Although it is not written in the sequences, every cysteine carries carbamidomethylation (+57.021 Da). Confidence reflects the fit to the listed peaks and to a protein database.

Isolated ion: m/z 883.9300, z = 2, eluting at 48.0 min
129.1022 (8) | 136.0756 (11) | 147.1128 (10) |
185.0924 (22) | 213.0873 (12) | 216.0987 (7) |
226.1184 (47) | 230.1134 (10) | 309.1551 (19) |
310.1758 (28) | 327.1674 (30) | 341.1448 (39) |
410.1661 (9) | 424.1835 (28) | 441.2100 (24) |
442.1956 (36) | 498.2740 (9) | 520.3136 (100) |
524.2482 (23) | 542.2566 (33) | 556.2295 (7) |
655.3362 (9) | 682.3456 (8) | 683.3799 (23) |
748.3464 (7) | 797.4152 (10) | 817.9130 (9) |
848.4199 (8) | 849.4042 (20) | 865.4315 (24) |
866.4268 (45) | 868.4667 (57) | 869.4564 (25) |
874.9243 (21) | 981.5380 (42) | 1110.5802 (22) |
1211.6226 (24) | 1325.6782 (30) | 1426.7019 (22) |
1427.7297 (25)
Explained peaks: y1-18 129.1022 | immonium Y 136.0756 | y1 147.1128 | a2 185.0924 | b2 213.0873 | internal-TN 216.0987 | internal-PQ 226.1184 | internal-QT 230.1134 | internal-PQT-18 309.1551 | y2 310.1758 | internal-PQT 327.1674 | b3 341.1448 | b4-18 424.1835 | internal-PQTN 441.2100 | b4 442.1956 | y4 520.3136 | internal-PQTNT 542.2566 | b5 556.2295 | y5 683.3799 | y6 797.4152 | y14-17^2+ 817.9130 | y7 868.4667 | precursor-18^2+ 874.9243 | y8 981.5380 | y9 1110.5802 | y10 1211.6226 | y11 1325.6782 | y12 1426.7019
Candidates, best first:
1. DPQTNTEIANYPIYK [99%]
Molecular formula: C79H119N19O27
Monoisotopic mass: 1765.8523 Da
Source protein: Rab GTPase-activating protein 1 (RABGAP1, Q9Y3P9)
Stretches of unproven order: D1-P2, P12-I13

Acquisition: Species: Homo sapiens. These are HCD spectra.